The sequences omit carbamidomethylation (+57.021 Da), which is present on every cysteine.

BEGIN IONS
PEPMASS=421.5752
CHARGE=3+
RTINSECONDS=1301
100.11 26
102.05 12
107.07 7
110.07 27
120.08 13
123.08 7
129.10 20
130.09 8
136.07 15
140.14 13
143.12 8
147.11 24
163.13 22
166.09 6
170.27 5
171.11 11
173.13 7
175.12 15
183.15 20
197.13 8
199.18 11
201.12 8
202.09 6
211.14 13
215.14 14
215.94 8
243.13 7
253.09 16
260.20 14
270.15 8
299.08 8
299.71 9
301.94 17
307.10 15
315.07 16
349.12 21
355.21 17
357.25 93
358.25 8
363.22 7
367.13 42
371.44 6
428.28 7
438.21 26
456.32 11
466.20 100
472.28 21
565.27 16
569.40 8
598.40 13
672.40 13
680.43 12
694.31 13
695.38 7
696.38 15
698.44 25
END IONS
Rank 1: HDNVVEIVPLK (prob. 99%)
Modified residues: none | Backbone bonds with an ion: 9 of 10 | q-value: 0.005 | Source protein: Mucin-2 (Muc2, Q80Z19) | Residues: 3838-3848 | Neutral mass: 1261.704 Da | Termini: one end was not made by the enzyme | Order not fixed by the main ion series: H1-D2
Annotated peaks: [(102.05, "immonium E"), (110.07, "immonium H"), (129.10, "y1-H2O+"), (130.09, "y1-NH3+"), (147.11, "y1+"), (183.15, "internal PL-CO"), (197.13, "internal VP"), (211.14, "internal PL"), (215.14, "internal EI-CO"), (243.13, "internal EI"), (253.09, "b2+"), (260.20, "y2+"), (349.12, "b3-H2O+"), (357.25, "y3+"), (367.13, "b3+"), (438.21, "a4+"), (456.32, "y4+"), (466.20, "b4+"), (565.27, "b5+"), (569.40, "y5+"), (680.43, "y6-H2O+"), (694.31, "b6+"), (698.44, "y6+")]

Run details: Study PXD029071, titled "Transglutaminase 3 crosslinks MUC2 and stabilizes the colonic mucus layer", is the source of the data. This one is from Mus musculus. Sample details: strain: C57BL/6N; material: colonic mucus, MUC2 gel band; genotype: wild type. The proteins had been digested by trypsin. Spectrometer: Q Exactive HF.